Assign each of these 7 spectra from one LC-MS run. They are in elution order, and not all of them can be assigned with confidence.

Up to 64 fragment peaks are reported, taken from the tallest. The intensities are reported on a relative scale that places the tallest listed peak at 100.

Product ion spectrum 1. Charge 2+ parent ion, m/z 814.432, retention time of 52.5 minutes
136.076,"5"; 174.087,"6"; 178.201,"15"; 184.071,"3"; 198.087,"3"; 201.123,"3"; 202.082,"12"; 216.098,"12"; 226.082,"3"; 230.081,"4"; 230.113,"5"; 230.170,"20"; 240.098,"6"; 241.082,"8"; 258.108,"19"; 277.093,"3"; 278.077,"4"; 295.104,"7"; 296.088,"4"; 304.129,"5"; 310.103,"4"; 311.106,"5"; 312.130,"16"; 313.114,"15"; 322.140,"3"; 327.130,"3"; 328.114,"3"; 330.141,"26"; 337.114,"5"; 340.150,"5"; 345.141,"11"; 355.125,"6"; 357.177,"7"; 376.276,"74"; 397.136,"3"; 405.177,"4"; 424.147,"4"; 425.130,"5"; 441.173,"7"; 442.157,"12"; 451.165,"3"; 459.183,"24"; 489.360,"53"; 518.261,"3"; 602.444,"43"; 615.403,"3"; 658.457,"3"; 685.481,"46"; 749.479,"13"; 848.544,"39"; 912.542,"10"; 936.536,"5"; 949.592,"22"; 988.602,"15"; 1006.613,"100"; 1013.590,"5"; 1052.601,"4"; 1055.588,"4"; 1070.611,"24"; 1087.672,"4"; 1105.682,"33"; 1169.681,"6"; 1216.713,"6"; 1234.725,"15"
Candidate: NSQEVGTYM[+15.9949]LLK[+229.1629]
Est. probability: 0.99
Next best: n/a
Annotated peaks:
136.076,"5" immonium Y; 174.087,"6" a2; 178.201,"15" none; 184.071,"3" b2-H2O; 198.087,"3" internal SQ-H2O; 201.123,"3" none; 202.082,"12" b2; 216.098,"12" internal SQ; 226.082,"3" none; 230.081,"4" none; 230.113,"5" internal QE-CO; 230.170,"20" intact tag; 240.098,"6" internal QE-H2O; 241.082,"8" none; 258.108,"19" internal QE; 277.093,"3" none; 278.077,"4" none; 295.104,"7" none; 296.088,"4" none; 304.129,"5" internal GTY-H2O; 310.103,"4" none; 311.106,"5" internal YM[+15.9949]; 312.130,"16" b3-H2O; 313.114,"15" b3-NH3; 322.140,"3" internal GTY; 327.130,"3" internal SQE-H2O; 328.114,"3" none; 330.141,"26" b3; 337.114,"5" none; 340.150,"5" none; 345.141,"11" internal SQE; 355.125,"6" none; 357.177,"7" internal QEV; 376.276,"74" y1; 397.136,"3" none; 405.177,"4" none; 424.147,"4" none; 425.130,"5" none; 441.173,"7" b4-H2O; 442.157,"12" b4-NH3; 451.165,"3" none; 459.183,"24" b4; 489.360,"53" y2; 518.261,"3" none; 602.444,"43" y3; 615.403,"3" none; 658.457,"3" none; 685.481,"46" y4-CH4SO; 749.479,"13" y4; 848.544,"39" y5-CH4SO; 912.542,"10" y5; 936.536,"5" none; 949.592,"22" y6-CH4SO; 988.602,"15" none; 1006.613,"100" y7-CH4SO; 1013.590,"5" y6; 1052.601,"4" y7-H2O; 1055.588,"4" none; 1070.611,"24" y7; 1087.672,"4" none; 1105.682,"33" y8-CH4SO; 1169.681,"6" y8; 1216.713,"6" none; 1234.725,"15" y9-CH4SO

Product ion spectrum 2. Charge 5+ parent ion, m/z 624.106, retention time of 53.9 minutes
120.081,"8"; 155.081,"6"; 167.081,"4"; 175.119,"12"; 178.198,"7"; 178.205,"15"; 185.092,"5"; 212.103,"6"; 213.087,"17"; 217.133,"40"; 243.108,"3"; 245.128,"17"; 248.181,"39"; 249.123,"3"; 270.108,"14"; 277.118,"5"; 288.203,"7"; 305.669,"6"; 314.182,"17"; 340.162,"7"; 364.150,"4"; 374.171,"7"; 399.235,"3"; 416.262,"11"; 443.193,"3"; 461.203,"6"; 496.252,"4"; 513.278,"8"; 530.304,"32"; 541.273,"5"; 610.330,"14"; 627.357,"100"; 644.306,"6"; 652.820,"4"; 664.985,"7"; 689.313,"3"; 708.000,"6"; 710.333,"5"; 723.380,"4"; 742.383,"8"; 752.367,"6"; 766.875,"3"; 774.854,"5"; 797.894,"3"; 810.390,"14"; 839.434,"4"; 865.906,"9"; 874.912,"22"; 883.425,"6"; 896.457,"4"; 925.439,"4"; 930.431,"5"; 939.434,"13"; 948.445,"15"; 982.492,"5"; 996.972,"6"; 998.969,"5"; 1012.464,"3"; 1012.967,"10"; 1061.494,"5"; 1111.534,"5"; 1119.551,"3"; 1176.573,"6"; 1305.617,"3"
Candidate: [+229.1629]-PFESIDQGHVTHNWDEVGPDPNQLR
Est. probability: 0.90
Next best: n/a
Annotated peaks:
120.081,"8" immonium F; 155.081,"6" internal GP; 167.081,"4" none; 175.119,"12" y1; 178.198,"7" none; 178.205,"15" none; 185.092,"5" internal PD-CO; 212.103,"6" internal PN; 213.087,"17" internal PD; 217.133,"40" none; 243.108,"3" internal NQ; 245.128,"17" none; 248.181,"39" none; 249.123,"3" internal FE-CO; 270.108,"14" internal GPD; 277.118,"5" internal FE; 288.203,"7" y2; 305.669,"6" y5-NH3²⁺; 314.182,"17" y5²⁺; 340.162,"7" internal PNQ; 364.150,"4" internal FES; 374.171,"7" none; 399.235,"3" y3-NH3; 416.262,"11" y3; 443.193,"3" none; 461.203,"6" none; 496.252,"4" none; 513.278,"8" y4-NH3; 530.304,"32" y4; 541.273,"5" none; 610.330,"14" y5-NH3; 627.357,"100" y5; 644.306,"6" none; 652.820,"4" none; 664.985,"7" b15³⁺; 689.313,"3" none; 708.000,"6" b16³⁺; 710.333,"5" none; 723.380,"4" none; 742.383,"8" y6; 752.367,"6" none; 766.875,"3" none; 774.854,"5" none; 797.894,"3" none; 810.390,"14" none; 839.434,"4" y7; 865.906,"9" none; 874.912,"22" none; 883.425,"6" none; 896.457,"4" y8; 925.439,"4" none; 930.431,"5" y16-NH3²⁺; 939.434,"13" none; 948.445,"15" none; 982.492,"5" none; 996.972,"6" b15²⁺; 998.969,"5" y17-NH3²⁺; 1012.464,"3" none; 1012.967,"10" none; 1061.494,"5" b16²⁺; 1111.534,"5" none; 1119.551,"3" none; 1176.573,"6" none; 1305.617,"3" none

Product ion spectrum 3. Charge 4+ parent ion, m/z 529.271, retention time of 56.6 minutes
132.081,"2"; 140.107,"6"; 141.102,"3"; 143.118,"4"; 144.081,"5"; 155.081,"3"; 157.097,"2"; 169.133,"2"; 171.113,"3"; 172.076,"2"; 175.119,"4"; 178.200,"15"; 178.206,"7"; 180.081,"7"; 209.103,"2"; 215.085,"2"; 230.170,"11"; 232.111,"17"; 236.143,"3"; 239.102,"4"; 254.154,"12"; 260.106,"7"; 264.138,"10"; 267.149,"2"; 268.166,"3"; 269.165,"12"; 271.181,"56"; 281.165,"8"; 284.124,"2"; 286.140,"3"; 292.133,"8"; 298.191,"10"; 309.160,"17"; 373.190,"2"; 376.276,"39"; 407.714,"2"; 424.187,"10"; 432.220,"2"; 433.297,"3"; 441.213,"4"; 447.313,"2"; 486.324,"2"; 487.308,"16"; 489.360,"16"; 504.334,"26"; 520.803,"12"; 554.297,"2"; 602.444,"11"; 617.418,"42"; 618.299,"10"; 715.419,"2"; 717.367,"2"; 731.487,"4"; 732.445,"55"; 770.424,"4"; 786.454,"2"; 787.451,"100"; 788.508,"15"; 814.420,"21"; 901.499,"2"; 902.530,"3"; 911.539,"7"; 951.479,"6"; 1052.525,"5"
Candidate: C[+57.0215]VLPGLVDAHTHPVWAGER
Est. probability: 0.90
Next best: n/a
Annotated peaks:
132.081,"2" none; 140.107,"6" none; 141.102,"3" none; 143.118,"4" none; 144.081,"5" none; 155.081,"3" none; 157.097,"2" none; 169.133,"2" none; 171.113,"3" none; 172.076,"2" none; 175.119,"4" y1; 178.200,"15" none; 178.206,"7" none; 180.081,"7" none; 209.103,"2" none; 215.085,"2" none; 230.170,"11" none; 232.111,"17" a2; 236.143,"3" none; 239.102,"4" none; 254.154,"12" none; 260.106,"7" b2; 264.138,"10" none; 267.149,"2" none; 268.166,"3" none; 269.165,"12" none; 271.181,"56" none; 281.165,"8" none; 284.124,"2" none; 286.140,"3" none; 292.133,"8" none; 298.191,"10" none; 309.160,"17" none; 373.190,"2" b3; 376.276,"39" none; 407.714,"2" y7²⁺; 424.187,"10" none; 432.220,"2" y4; 433.297,"3" none; 441.213,"4" none; 447.313,"2" none; 486.324,"2" none; 487.308,"16" none; 489.360,"16" none; 504.334,"26" none; 520.803,"12" none; 554.297,"2" none; 602.444,"11" none; 617.418,"42" none; 618.299,"10" y5; 715.419,"2" none; 717.367,"2" y6; 731.487,"4" none; 732.445,"55" none; 770.424,"4" none; 786.454,"2" none; 787.451,"100" none; 788.508,"15" none; 814.420,"21" y7; 901.499,"2" none; 902.530,"3" none; 911.539,"7" none; 951.479,"6" y8; 1052.525,"5" y9

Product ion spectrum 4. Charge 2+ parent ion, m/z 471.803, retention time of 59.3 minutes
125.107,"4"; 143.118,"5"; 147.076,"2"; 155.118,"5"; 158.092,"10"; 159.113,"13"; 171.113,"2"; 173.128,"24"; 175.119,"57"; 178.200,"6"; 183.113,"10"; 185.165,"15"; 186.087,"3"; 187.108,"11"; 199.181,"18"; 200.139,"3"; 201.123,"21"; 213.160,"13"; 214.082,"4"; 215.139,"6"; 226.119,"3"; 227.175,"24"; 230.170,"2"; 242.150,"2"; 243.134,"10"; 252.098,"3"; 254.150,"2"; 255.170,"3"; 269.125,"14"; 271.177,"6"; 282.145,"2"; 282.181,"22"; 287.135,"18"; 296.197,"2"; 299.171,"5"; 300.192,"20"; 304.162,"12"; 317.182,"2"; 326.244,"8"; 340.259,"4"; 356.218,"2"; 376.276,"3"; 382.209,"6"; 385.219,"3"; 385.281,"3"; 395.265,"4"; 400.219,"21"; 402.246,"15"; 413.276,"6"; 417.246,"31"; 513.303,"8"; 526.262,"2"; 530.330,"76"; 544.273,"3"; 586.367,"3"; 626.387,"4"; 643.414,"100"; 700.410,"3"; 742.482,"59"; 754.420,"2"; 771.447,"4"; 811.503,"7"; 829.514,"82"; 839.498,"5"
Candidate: LSVLLLER
Est. probability: 0.99
Next best: n/a
Annotated peaks:
125.107,"4" none; 143.118,"5" none; 147.076,"2" none; 155.118,"5" none; 158.092,"10" y1-NH3; 159.113,"13" internal SV-CO; 171.113,"2" none; 173.128,"24" a2; 175.119,"57" y1; 178.200,"6" none; 183.113,"10" b2-H2O; 185.165,"15" internal VL-CO; 186.087,"3" none; 187.108,"11" internal SV; 199.181,"18" internal LL-CO; 200.139,"3" none; 201.123,"21" b2; 213.160,"13" internal VL; 214.082,"4" none; 215.139,"6" internal LE-CO; 226.119,"3" none; 227.175,"24" internal LL; 230.170,"2" none; 242.150,"2" none; 243.134,"10" internal LE; 252.098,"3" none; 254.150,"2" none; 255.170,"3" none; 269.125,"14" none; 271.177,"6" none; 282.145,"2" none; 282.181,"22" b3-H2O; 287.135,"18" y2-NH3; 296.197,"2" none; 299.171,"5" none; 300.192,"20" b3; 304.162,"12" y2; 317.182,"2" none; 326.244,"8" internal VLL; 340.259,"4" internal LLL; 356.218,"2" internal LLE; 376.276,"3" none; 382.209,"6" none; 385.219,"3" none; 385.281,"3" a4; 395.265,"4" b4-H2O; 400.219,"21" y3-NH3; 402.246,"15" none; 413.276,"6" b4; 417.246,"31" y3; 513.303,"8" y4-NH3; 526.262,"2" none; 530.330,"76" y4; 544.273,"3" none; 586.367,"3" none; 626.387,"4" y5-NH3; 643.414,"100" y5; 700.410,"3" none; 742.482,"59" y6; 754.420,"2" none; 771.447,"4" none; 811.503,"7" y7-H2O; 829.514,"82" y7; 839.498,"5" none

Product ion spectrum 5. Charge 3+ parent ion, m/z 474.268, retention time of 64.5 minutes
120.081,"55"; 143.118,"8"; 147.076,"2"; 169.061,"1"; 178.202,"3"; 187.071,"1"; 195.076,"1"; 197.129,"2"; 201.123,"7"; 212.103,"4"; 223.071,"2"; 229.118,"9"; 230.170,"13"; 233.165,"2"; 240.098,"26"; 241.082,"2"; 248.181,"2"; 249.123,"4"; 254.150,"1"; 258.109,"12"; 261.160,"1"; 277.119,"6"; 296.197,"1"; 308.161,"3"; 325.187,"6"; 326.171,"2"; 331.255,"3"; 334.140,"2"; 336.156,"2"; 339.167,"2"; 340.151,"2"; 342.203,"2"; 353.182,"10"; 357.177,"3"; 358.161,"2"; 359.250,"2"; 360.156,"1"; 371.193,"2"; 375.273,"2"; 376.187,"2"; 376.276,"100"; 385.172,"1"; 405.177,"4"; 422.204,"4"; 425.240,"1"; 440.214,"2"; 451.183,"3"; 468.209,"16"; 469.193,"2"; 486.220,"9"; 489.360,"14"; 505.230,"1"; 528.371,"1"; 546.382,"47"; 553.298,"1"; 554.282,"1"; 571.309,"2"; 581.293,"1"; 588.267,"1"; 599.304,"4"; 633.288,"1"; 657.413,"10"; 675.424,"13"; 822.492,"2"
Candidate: EQIDIFEGIK[+229.1629]
Est. probability: 0.99
Next best: n/a
Annotated peaks:
120.081,"55" immonium F; 143.118,"8" none; 147.076,"2" none; 169.061,"1" internal EG-H2O; 178.202,"3" none; 187.071,"1" internal EG; 195.076,"1" none; 197.129,"2" none; 201.123,"7" internal ID-CO; 212.103,"4" none; 223.071,"2" none; 229.118,"9" internal ID; 230.170,"13" intact tag; 233.165,"2" internal IF-CO; 240.098,"26" b2-H2O; 241.082,"2" b2-NH3; 248.181,"2" none; 249.123,"4" internal FE-CO; 254.150,"1" none; 258.109,"12" b2; 261.160,"1" internal IF; 277.119,"6" internal FE; 296.197,"1" none; 308.161,"3" none; 325.187,"6" none; 326.171,"2" none; 331.255,"3" none; 334.140,"2" internal FEG; 336.156,"2" none; 339.167,"2" none; 340.151,"2" none; 342.203,"2" internal IDI; 353.182,"10" b3-H2O; 357.177,"3" internal QID; 358.161,"2" none; 359.250,"2" y1-NH3; 360.156,"1" none; 371.193,"2" b3; 375.273,"2" none; 376.187,"2" internal DIF; 376.276,"100" y1; 385.172,"1" none; 405.177,"4" none; 422.204,"4" none; 425.240,"1" none; 440.214,"2" none; 451.183,"3" none; 468.209,"16" b4-H2O; 469.193,"2" b4-NH3; 486.220,"9" b4; 489.360,"14" y2; 505.230,"1" internal DIFE; 528.371,"1" y3-H2O; 546.382,"47" y3; 553.298,"1" none; 554.282,"1" none; 571.309,"2" a5; 581.293,"1" b5-H2O; 588.267,"1" none; 599.304,"4" b5; 633.288,"1" none; 657.413,"10" y4-H2O; 675.424,"13" y4; 822.492,"2" y5

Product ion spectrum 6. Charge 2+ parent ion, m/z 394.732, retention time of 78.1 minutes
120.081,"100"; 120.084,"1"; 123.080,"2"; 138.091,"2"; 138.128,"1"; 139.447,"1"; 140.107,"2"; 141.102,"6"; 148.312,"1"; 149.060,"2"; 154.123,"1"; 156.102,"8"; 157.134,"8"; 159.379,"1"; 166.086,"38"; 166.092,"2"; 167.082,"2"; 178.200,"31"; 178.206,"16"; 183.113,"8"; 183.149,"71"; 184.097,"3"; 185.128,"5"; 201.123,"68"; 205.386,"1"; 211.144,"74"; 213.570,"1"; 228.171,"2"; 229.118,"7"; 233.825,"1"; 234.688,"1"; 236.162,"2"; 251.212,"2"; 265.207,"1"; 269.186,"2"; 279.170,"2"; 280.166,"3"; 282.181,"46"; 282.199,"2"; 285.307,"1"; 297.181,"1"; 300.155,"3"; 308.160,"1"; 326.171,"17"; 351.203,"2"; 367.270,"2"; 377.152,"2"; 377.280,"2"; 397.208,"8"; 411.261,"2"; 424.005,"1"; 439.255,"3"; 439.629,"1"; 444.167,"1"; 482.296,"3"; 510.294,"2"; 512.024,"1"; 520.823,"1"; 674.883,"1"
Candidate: DLPLALF
Est. probability: 0.50
Next best: n/a
Annotated peaks:
120.081,"100" immonium F; 120.084,"1" none; 123.080,"2" none; 138.091,"2" none; 138.128,"1" none; 139.447,"1" none; 140.107,"2" none; 141.102,"6" none; 148.312,"1" none; 149.060,"2" none; 154.123,"1" none; 156.102,"8" none; 157.134,"8" internal LA-CO; 159.379,"1" none; 166.086,"38" y1; 166.092,"2" none; 167.082,"2" none; 178.200,"31" none; 178.206,"16" none; 183.113,"8" none; 183.149,"71" internal LP-CO; 184.097,"3" none; 185.128,"5" internal LA; 201.123,"68" a2; 205.386,"1" none; 211.144,"74" internal LP; 213.570,"1" none; 228.171,"2" none; 229.118,"7" b2; 233.825,"1" none; 234.688,"1" none; 236.162,"2" none; 251.212,"2" none; 265.207,"1" none; 269.186,"2" none; 279.170,"2" y2; 280.166,"3" none; 282.181,"46" internal PLA; 282.199,"2" none; 285.307,"1" none; 297.181,"1" none; 300.155,"3" none; 308.160,"1" b3-H2O; 326.171,"17" b3; 351.203,"2" none; 367.270,"2" none; 377.152,"2" none; 377.280,"2" none; 397.208,"8" none; 411.261,"2" a4; 424.005,"1" none; 439.255,"3" b4; 439.629,"1" none; 444.167,"1" none; 482.296,"3" a5; 510.294,"2" b5; 512.024,"1" none; 520.823,"1" none; 674.883,"1" none

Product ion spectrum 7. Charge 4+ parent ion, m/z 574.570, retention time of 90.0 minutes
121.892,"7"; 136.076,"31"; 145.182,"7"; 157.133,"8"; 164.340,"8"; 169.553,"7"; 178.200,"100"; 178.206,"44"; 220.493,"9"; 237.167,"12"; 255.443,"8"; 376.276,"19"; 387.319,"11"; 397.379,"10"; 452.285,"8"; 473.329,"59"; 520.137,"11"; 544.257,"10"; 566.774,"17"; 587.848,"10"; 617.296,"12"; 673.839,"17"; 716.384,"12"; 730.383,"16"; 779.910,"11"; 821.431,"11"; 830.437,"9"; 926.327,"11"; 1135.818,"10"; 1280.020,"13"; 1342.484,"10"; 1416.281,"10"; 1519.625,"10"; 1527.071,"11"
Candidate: DRFVVRDEDTIIVTYPK[+229.1629]
Est. probability: 0.99
Next best: n/a
Annotated peaks:
121.892,"7" none; 136.076,"31" immonium Y; 145.182,"7" none; 157.133,"8" none; 164.340,"8" none; 169.553,"7" none; 178.200,"100" none; 178.206,"44" none; 220.493,"9" none; 237.167,"12" y2²⁺; 255.443,"8" none; 376.276,"19" y1; 387.319,"11" none; 397.379,"10" none; 452.285,"8" none; 473.329,"59" y2; 520.137,"11" none; 544.257,"10" none; 566.774,"17" b9²⁺; 587.848,"10" none; 617.296,"12" b10²⁺; 673.839,"17" b11²⁺; 716.384,"12" none; 730.383,"16" b12²⁺; 779.910,"11" b13²⁺; 821.431,"11" b14-H2O²⁺; 830.437,"9" b14²⁺; 926.327,"11" none; 1135.818,"10" none; 1280.020,"13" none; 1342.484,"10" none; 1416.281,"10" none; 1519.625,"10" none; 1527.071,"11" none

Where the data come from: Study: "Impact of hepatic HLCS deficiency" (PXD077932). The sample derives from Mus musculus. Sample conditions: run type: fraction series; material: liver; genotype: Hlcs floxed; time: 24 h fasted; tmt mix: eGFP-injected control and iCre-injected Hlcs liver knockout; fraction: 16. The digest was prepared with trypsin. Recorded with HCD fragmentation (instrument: Orbitrap Fusion Lumos).